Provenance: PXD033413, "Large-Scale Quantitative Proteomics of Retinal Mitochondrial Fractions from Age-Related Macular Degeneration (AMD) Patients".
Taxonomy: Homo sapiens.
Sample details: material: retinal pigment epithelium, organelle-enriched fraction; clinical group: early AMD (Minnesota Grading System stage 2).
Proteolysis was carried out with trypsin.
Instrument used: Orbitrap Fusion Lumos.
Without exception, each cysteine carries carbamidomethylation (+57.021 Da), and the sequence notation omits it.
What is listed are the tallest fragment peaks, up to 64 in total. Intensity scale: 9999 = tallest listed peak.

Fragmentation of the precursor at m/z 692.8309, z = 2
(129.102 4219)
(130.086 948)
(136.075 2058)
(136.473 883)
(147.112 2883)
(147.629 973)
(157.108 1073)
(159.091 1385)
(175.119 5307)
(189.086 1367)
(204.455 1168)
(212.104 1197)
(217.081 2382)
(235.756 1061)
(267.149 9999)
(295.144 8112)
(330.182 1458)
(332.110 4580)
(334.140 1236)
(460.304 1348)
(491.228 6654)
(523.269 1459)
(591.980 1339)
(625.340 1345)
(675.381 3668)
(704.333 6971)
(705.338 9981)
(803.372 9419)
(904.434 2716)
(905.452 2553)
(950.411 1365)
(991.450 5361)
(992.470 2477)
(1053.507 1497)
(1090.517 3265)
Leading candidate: FFVSTPSQPSCK - 0.99
Formula: C62H93N15O19S
Monoisotopic mass: 1383.6493 Da
Share of listed intensity explained: 46%
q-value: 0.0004
Protein match: Transient receptor potential cation channel subfamily M member 7 (TRPM7, Q96QT4)
Protein positions: 1401-1412
Precursor neutral mass: 1383.647 Da
Stretches of unproven order: S4-T5, P6-Q8, P9-C11
Fragment ions:
129.102 → y1-H2O
130.086 → y1-NH3
147.112 → y1
189.086 → internal ST
267.149 → a2
295.144 → b2
491.228 → y4
803.372 → y7
991.450 → y9
1090.517 → y10